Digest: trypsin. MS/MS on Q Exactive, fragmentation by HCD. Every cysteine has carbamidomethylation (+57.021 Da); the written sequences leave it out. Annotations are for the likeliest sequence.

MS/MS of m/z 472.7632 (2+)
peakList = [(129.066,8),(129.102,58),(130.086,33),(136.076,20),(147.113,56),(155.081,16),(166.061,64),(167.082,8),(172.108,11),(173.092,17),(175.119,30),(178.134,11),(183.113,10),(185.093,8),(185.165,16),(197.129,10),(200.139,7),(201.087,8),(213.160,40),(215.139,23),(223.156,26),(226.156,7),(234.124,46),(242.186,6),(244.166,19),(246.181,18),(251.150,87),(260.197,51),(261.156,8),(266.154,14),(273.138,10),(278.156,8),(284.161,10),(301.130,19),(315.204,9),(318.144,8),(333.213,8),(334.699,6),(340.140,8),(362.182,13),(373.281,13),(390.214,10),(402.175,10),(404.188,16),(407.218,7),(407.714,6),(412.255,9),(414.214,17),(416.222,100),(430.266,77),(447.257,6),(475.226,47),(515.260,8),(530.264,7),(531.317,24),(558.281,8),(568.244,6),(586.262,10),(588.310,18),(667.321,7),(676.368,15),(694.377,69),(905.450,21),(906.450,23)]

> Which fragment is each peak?
147.113 -> y1, 246.181 -> y2, 333.213 -> y3, 430.266 -> y4, 531.317 -> y5, 694.377 -> y6, 416.222 -> y7^2, 251.150 -> b2, 414.214 -> b3, 515.260 -> b4, 129.102 -> y1-H2O, 130.086 -> y1-NH3, 315.204 -> y3-H2O, 412.255 -> y4-H2O, 676.368 -> y6-H2O, 407.218 -> y7-H2O^2, 223.156 -> a2, 167.082 -> internal-PS-H2O, 185.093 -> internal-PS, 284.161 -> internal-PSV, 301.130 -> internal-HY, 402.175 -> internal-HYT, 136.076 -> imm(Y)

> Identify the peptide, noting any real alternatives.
#1 IHYTPSVK [0.99]

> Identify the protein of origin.
Cell adhesion molecule 2 (CADM2, Q8N3J6), residues 223 to 230.

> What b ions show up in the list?
b2, b3 and b4.

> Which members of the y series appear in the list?
y1, y2, y3, y4, y5, y6 and y7.